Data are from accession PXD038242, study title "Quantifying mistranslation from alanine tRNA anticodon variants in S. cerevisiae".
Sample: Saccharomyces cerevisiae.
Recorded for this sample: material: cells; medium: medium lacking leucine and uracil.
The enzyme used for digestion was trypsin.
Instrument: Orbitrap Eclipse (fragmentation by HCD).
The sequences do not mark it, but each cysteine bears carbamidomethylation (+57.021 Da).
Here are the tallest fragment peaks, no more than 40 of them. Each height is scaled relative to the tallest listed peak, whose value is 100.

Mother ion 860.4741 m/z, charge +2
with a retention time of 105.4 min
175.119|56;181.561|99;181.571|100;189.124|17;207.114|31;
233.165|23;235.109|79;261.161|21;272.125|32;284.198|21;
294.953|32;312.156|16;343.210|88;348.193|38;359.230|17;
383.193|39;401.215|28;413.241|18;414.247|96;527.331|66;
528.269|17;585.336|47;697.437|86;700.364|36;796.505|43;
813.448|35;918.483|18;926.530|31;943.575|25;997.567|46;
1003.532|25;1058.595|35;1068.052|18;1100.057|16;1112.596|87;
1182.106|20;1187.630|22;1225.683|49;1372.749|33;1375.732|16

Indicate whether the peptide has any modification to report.
None.

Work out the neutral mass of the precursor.
M = (m/z − 1.00728) × 2 = 1718.934 Da.

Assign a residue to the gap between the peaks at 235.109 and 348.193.
Spacing 113.084 -> leucine or isoleucine (L/I), residue mass 113.084.

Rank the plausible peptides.
YALFLDALLDALPER
Probability correct: 0.99

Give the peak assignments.
- y10, 1112.596
- b2, 235.109
- y1, 175.119
- y11, 1225.683
- y5, 585.336
- y9, 997.567
- b3, 348.193
- y6, 700.364
- y7, 813.448
- y12, 1372.749
- a2, 207.114
- y8, 926.530
- y3, 401.215
- int LDAL, 413.241

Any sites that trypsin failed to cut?
No.

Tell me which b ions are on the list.
b2 and b3.